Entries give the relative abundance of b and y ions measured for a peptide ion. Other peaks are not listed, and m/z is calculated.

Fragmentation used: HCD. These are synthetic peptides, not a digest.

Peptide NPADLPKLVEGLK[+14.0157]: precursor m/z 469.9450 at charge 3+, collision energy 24
```text
161.13  2.70 (y1)
212.10  8.11 (b2)
280.18  2.70 (y5²⁺)
283.14  2.70 (b3)
331.23  10.81 (y3)
336.72  4.05 (y6²⁺)
398.17  2.70 (b4)
449.29  100.00 (y8²⁺)
460.28  27.01 (y4)
505.83  16.21 (y9²⁺)
559.34  14.86 (y5)
563.35  25.66 (y10²⁺)
598.87  50.00 (y11²⁺)
647.39  40.53 (y12²⁺)
672.43  12.16 (y6)
800.52  2.70 (y7)
897.58  4.05 (y8)
```

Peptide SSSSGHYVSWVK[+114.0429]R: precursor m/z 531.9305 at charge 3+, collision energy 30
```text
175.07  29.00 (b2)
175.12  12.00 (y1)
258.67  4.00 (y3²⁺)
351.71  4.00 (y4²⁺)
353.64  2.00 (b7²⁺)
395.22  2.00 (y5²⁺)
417.26  28.00 (y2)
516.33  37.01 (y3)
543.22  5.00 (b6)
594.82  15.00 (y8²⁺)
623.33  13.00 (y9²⁺)
666.84  20.00 (y10²⁺)
702.40  23.00 (y4)
706.28  8.00 (b7)
710.36  100.00 (y11²⁺)
753.88  33.01 (y12²⁺)
789.44  64.99 (y5)
805.35  7.00 (b8)
888.51  30.00 (y6)
892.38  8.00 (b9)
1051.57  24.00 (y7)
```

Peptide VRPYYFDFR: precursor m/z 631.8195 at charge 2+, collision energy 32
```text
175.12  8.00 (y1)
256.18  11.00 (b2)
322.19  100.00 (y2)
504.23  3.00 (y7²⁺)
516.29  1.00 (b4)
584.28  1.00 (y4)
679.36  3.00 (b5)
747.35  3.00 (y5)
826.42  2.00 (b6)
910.41  2.00 (y6)
941.45  66.99 (b7)
1007.46  26.00 (y7)
1088.52  2.00 (b8)
```

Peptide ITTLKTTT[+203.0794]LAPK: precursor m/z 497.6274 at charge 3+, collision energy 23
```text
147.11  5.00 (y1)
215.14  34.01 (b2)
244.17  100.00 (y2)
315.20  23.00 (y3)
429.27  7.00 (b4)
588.35  50.00 (y9²⁺)
638.87  9.00 (y10²⁺)
689.40  24.00 (y11²⁺)
732.41  7.00 (y5)
```

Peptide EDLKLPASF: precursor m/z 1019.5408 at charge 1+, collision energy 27
```text
245.08  6.00 (b2)
358.16  9.00 (b3)
421.21  21.00 (y4)
486.26  24.00 (b4)
534.29  15.00 (y5)
599.34  100.00 (b5)
767.43  8.00 (b7)
775.47  14.00 (y7)
854.46  7.00 (b8)
```

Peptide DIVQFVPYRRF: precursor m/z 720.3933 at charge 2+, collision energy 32
```text
229.12  53.12 (b2)
322.19  6.25 (y2)
328.19  28.12 (b3)
456.25  15.62 (b4)
556.80  12.50 (y8²⁺)
603.31  12.50 (b5)
606.34  28.12 (y9²⁺)
637.85  12.50 (b10²⁺)
662.88  100.00 (y10²⁺)
738.40  15.62 (y5)
837.47  9.38 (y6)
984.54  12.50 (y7)
```

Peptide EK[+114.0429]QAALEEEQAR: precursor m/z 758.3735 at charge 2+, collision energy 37
```text
175.12  21.00 (y1)
246.16  9.00 (y2)
372.19  18.01 (b2)
374.21  22.00 (y3)
500.25  12.00 (b3)
503.26  21.00 (y4)
632.30  33.01 (y5)
761.34  42.99 (y6)
874.43  77.98 (y7)
945.46  87.01 (y8)
1016.50  100.00 (y9)
1144.56  81.98 (y10)
```

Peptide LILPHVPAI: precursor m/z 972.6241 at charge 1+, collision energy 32
```text
227.18  26.00 (b2)
300.19  25.00 (y3)
340.26  14.00 (b3)
437.31  12.00 (b4)
536.32  10.00 (y5)
574.37  100.00 (b5)
633.37  24.00 (y6)
673.44  89.01 (b6)
746.46  9.00 (y7)
```

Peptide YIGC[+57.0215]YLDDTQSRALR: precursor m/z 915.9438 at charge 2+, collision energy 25
```text
175.12  47.00 (y1)
277.15  9.00 (b2)
334.18  5.00 (b3)
359.24  16.00 (y3)
416.24  29.00 (y7²⁺)
473.76  43.99 (y8²⁺)
494.21  14.00 (b4)
587.81  5.00 (y10²⁺)
657.27  13.00 (b5)
669.34  10.00 (y11²⁺)
749.36  11.00 (y12²⁺)
770.35  10.00 (b6)
772.35  6.00 (b13²⁺)
777.87  18.01 (y13²⁺)
831.48  100.00 (y7)
834.41  12.00 (y14²⁺)
885.38  50.00 (b7)
946.51  81.98 (y8)
1000.41  54.98 (b8)
1061.53  6.00 (y9)
1656.77  23.00 (b14)
```

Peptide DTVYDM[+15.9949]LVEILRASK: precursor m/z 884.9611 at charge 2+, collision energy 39
```text
147.11  12.63 (y1)
217.08  47.36 (b2)
234.14  8.42 (y2)
305.18  7.37 (y3)
316.15  23.16 (b3)
461.28  24.21 (y4)
479.21  3.16 (b4)
574.37  35.79 (y5)
588.34  2.11 (y10²⁺)
594.24  7.37 (b5)
645.86  3.16 (y11²⁺)
687.45  43.16 (y6)
741.28  3.16 (b6)
816.49  100.00 (y7)
915.56  96.83 (y8)
1028.65  51.56 (y9)
1175.68  13.68 (y10)
1290.71  11.58 (y11)
1453.77  8.42 (y12)
```

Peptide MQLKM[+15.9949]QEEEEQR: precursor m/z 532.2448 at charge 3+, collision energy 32
```text
175.12  18.01 (y1)
260.11  77.98 (b2)
303.18  42.99 (y2)
324.66  2.00 (b5²⁺)
373.19  11.00 (b3)
388.69  5.00 (b6²⁺)
432.22  35.01 (y3)
453.21  41.99 (b7²⁺)
501.29  3.00 (b4)
547.72  8.00 (y8²⁺)
561.26  58.98 (y4)
611.77  52.98 (y9²⁺)
648.32  4.00 (b5)
668.31  100.00 (y10²⁺)
690.31  83.98 (y5)
732.34  24.00 (y11²⁺)
776.38  7.00 (b6)
819.35  36.01 (y6)
905.42  8.00 (b7)
947.41  27.00 (y7)
1094.44  28.00 (y8)
1222.54  2.00 (y9)
```